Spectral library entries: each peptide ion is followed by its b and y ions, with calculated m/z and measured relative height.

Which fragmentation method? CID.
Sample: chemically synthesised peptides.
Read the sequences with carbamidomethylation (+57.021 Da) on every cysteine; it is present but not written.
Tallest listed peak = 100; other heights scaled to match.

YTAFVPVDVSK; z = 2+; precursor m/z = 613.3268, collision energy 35
234.145 4 y2
265.118 12 b2
274.158 2 y5++
333.213 3 y3
336.155 4 b3
372.219 2 y7++
448.240 3 y4
481.271 6 y9++
483.224 16 b4
531.795 3 y10++
547.309 7 y5
582.292 51 b5
644.361 100 y6
679.345 2 b6
743.430 41 y7
778.413 1 b7
890.498 29 y8
893.440 5 b8
961.535 53 y9
992.509 6 b9
1062.583 2 y10
1079.541 5 b10

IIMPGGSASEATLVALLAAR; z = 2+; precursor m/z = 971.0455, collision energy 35
317.193 1 y3
358.216 1 b3
430.277 2 y4
455.269 1 b4
512.290 1 b5
543.361 2 y5
564.343 1 y11++
569.312 1 b6
614.398 5 y6
643.377 1 y13++
656.344 1 b7
713.467 3 y7
715.404 1 y15++
727.381 1 b8
743.915 1 y16++
792.441 100 y17++
814.413 1 b9
826.551 2 y8
857.961 35 y18++
927.599 3 y9
943.455 2 b10
998.636 4 y10
1014.492 1 b11
1115.540 1 b12
1127.678 2 y11
1214.710 4 y12
1228.624 1 b13
1285.747 3 y13
1327.693 1 b14
1372.779 2 y14
1398.730 1 b15
1429.801 1 y15
1486.822 1 y16
1511.814 1 b16
1583.875 7 y17
1624.898 1 b17
1695.935 1 b18
1714.916 1 y18
1766.972 1 b19

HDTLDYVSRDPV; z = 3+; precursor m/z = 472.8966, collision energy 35
215.139 11 y2
234.116 1 b4++
253.093 7 b2
287.153 7 y5++
291.630 1 b5++
330.166 9 y3
336.687 19 y6++
354.141 5 b3
373.161 31 b6++
418.219 16 y7++
422.695 75 b7++
467.225 7 b4
486.267 8 y4
532.275 3 y9++
544.262 21 b9++
573.299 100 y5
582.252 22 b5
601.775 33 b10++
640.312 1 y11++
650.302 33 b11++
672.367 12 y6
745.315 44 b6
835.431 1 y7
844.384 4 b7

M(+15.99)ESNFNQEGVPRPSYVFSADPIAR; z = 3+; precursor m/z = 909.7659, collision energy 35
277.085 16 b2
286.164 3 y5++
359.240 1 y3
364.117 7 b3
365.198 2 y7++
438.732 4 y8++
456.293 100 y4
478.160 8 b4
488.267 4 y9++
571.320 15 y5
613.314 12 y11++
625.229 27 b5
642.357 14 y6
661.841 13 y12++
703.312 20 b12++
729.389 34 y7
739.272 22 b6
795.354 18 b14++
837.952 72 y15++
876.457 73 y8
876.886 73 b15++
975.526 23 y9
996.373 28 b8
999.954 10 b17++
1043.470 13 b18++
1053.394 58 b9
1078.989 12 b19++
1136.502 61 b20++
1138.589 11 y10
1152.463 92 b10
1185.029 8 b21++
1225.621 7 y11
1249.515 10 b11
1277.089 10 b23++
1322.674 22 y12
1405.616 8 b12
1478.775 1 y13
1502.669 2 b13
1575.828 1 y14
1589.701 2 b14
1674.896 1 y15

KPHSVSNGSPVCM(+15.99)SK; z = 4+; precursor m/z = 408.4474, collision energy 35
147.113 1 y1
182.111 1 b3++
191.094 1 y3++
226.155 7 b2
234.145 1 y2
250.801 1 b7+++
271.109 4 y4++
275.161 1 b5++
298.819 19 b9+++
331.170 23 b10+++
363.214 1 b3
364.193 15 b11+++
369.170 100 y6++
375.698 2 b7++
381.180 4 y3
412.686 1 y7++
417.536 1 b12+++
441.196 1 y8++
447.725 69 b9++
469.211 2 y13+++
496.251 26 b10++
498.218 1 y9++
501.562 1 y14+++
541.211 40 y4
545.786 9 b11++
549.314 1 b5
591.268 1 y11++
625.801 1 b12++
636.346 1 b6
640.279 5 y5
699.319 1 b13++
737.332 21 y6
750.389 1 b7
807.411 1 b8
824.364 1 y7
894.443 1 b9

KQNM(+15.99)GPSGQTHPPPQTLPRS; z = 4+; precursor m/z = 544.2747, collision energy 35
180.106 1 y3++
186.106 1 b3++
236.648 2 y4++
257.161 1 b2
259.623 2 b4++
262.151 1 y2
287.171 3 y5++
288.134 3 b5++
336.660 2 b6++
351.201 1 y6++
359.204 100 y3
371.204 6 b3
377.209 1 y10+++
380.176 6 b7++
399.727 2 y7++
408.687 4 b8++
410.891 1 y11+++
427.200 2 b12+++
448.253 2 y8++
453.577 3 y12+++
459.551 5 b13+++
472.288 33 y4
472.585 33 y13+++
472.716 33 b9++
491.902 14 b14+++
496.780 10 y9++
518.239 10 b4
523.240 7 b10++
534.588 11 b15+++
552.953 9 y16+++
565.309 2 y10++
568.270 21 b16+++
573.336 48 y5
575.261 11 b5
591.770 17 b11++
601.965 3 y17+++
605.965 12 b17+++
615.833 6 y11++
638.316 12 b18+++
639.979 7 y18+++
640.296 7 b12++
672.313 8 b6
679.862 7 y12++
682.666 5 y19+++
688.822 24 b13++
690.350 14 b19+++
701.394 6 y6
737.349 6 b14++
751.889 15 y14++
759.345 5 b7
798.447 1 y7
800.416 3 y15++
801.378 20 b15++
816.367 1 b8
828.926 1 y16++
851.902 39 b16++
895.500 1 y8
902.444 1 y17++
908.444 3 b17++
944.425 1 b9
959.465 1 y18++
992.552 1 y9
1035.021 1 b19++
1045.473 1 b10
1182.532 1 b11
1358.718 1 y12

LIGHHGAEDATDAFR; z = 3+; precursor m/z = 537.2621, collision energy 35
175.119 1 y1
197.116 1 y3++
211.132 1 b4++
227.175 7 b2
254.629 1 y4++
279.661 1 b5++
284.197 1 b3
305.153 2 y5++
308.172 1 b6++
322.187 3 y2
340.672 1 y6++
343.690 5 b7++
393.224 12 y3
398.185 1 y7++
408.212 13 b8++
421.256 1 b4
462.707 1 y8++
465.725 21 b9++
498.225 1 y9++
501.244 29 b10++
508.251 21 y4
526.736 1 y10++
551.767 7 b11++
558.315 2 b5
595.265 9 y11++
609.281 36 b12++
609.299 36 y5
615.336 1 b6
644.799 3 b13++
663.795 2 y12++
680.336 11 y6
686.373 3 b7
692.305 100 y13++
718.334 2 b14++
748.847 9 y14++
795.363 7 y7
815.416 2 b8
924.406 2 y8
930.443 1 b9
995.443 1 y9
1001.480 2 b10
1052.464 2 y10
1102.528 1 b11
1189.523 1 y11

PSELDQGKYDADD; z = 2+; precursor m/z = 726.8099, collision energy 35
249.072 5 y2
314.135 10 b3
320.109 3 y3
392.161 1 y7++
427.219 17 b4
428.214 4 b8++
435.136 2 y4
456.191 1 y8++
509.746 2 b9++
542.246 48 b5
567.259 11 b10++
570.246 2 y10++
598.199 9 y5
602.778 11 b11++
660.291 100 b12++
670.304 14 b6
678.284 2 y12++
783.316 27 y7
855.421 15 b8
911.374 21 y8
1018.484 8 b9
1026.401 29 y9
1133.511 11 b10
1139.485 11 y10
1204.548 6 b11
1268.528 7 y11
1319.575 1 b12
1355.560 5 y12

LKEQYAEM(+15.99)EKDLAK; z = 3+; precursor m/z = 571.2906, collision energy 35
218.150 1 y2
242.186 7 b2
250.147 1 b4++
287.682 1 y5++
331.234 10 y3
352.203 1 y6++
367.198 1 b6++
371.229 4 b3
425.721 5 y7++
431.719 1 b7++
446.261 2 y4
490.242 2 y8++
499.287 1 b4
505.237 1 b8++
525.760 4 y9++
574.356 1 y5
607.292 9 y10++
633.805 1 b10++
662.351 8 b5
671.321 9 y11++
691.319 21 b11++
733.388 2 b6
735.843 100 y12++
747.861 3 b12++
783.379 12 b13++
799.890 8 y13++
850.434 2 y7
862.430 3 b7
979.477 1 y8
1009.466 1 b8
1050.514 1 y9
1138.509 1 b9
1213.577 1 y10
1341.635 1 y11

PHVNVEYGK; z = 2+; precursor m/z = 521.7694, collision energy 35
147.113 1 y1
204.134 4 y2
235.119 73 b2
274.153 1 b5++
334.187 8 b3
338.674 1 b6++
355.179 1 y6++
367.198 30 y3
420.206 1 b7++
448.230 4 b4
473.243 84 y8++
496.240 9 y4
547.299 7 b5
595.309 5 y5
676.341 21 b6
709.352 40 y6
808.420 100 y7
839.405 8 b7
896.426 6 b8
945.479 6 y8